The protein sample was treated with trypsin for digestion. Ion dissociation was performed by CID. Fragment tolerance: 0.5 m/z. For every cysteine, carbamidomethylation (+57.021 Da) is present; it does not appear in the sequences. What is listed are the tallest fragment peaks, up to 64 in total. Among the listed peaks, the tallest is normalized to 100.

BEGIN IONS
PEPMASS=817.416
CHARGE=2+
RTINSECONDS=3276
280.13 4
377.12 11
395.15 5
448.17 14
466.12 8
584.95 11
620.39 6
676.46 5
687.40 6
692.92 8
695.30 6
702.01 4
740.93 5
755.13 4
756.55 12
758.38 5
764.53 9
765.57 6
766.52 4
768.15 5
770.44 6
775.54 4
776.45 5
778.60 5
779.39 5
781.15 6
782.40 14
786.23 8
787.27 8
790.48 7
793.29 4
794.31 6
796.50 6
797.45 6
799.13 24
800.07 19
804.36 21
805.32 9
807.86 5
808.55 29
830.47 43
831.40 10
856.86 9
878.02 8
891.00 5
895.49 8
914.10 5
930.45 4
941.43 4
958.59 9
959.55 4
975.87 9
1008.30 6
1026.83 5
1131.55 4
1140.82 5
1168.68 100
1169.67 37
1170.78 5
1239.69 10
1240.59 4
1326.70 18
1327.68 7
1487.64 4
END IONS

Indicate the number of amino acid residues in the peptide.
It contains 15 residues.

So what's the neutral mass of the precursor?
Subtract 1.00728 from the m/z and multiply the result by 2: 1632.817 Da.

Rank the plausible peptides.
1) CFSAPLQPTEISGVK	99%

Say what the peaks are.
280.13 a(2), 377.12 b(3)-H2O, 395.15 b(3), 448.17 b(4)-H2O, 466.12 b(4), 584.95 y(11)^2+, 620.39 y(12)^2+, 776.45 a(7), 787.27 b(7)-NH3, 804.36 b(7), 805.32 b(7) isotope, 808.55 precursor-H2O^2+, 830.47 y(8), 831.40 y(8) isotope, 941.43 y(9)-NH3, 958.59 y(9), 959.55 y(9) isotope, 1131.55 b(10), 1168.68 y(11), 1169.67 y(11) isotope, 1239.69 y(12), 1240.59 y(12) isotope, 1326.70 y(13), 1327.68 y(13) isotope, 1487.64 b(14)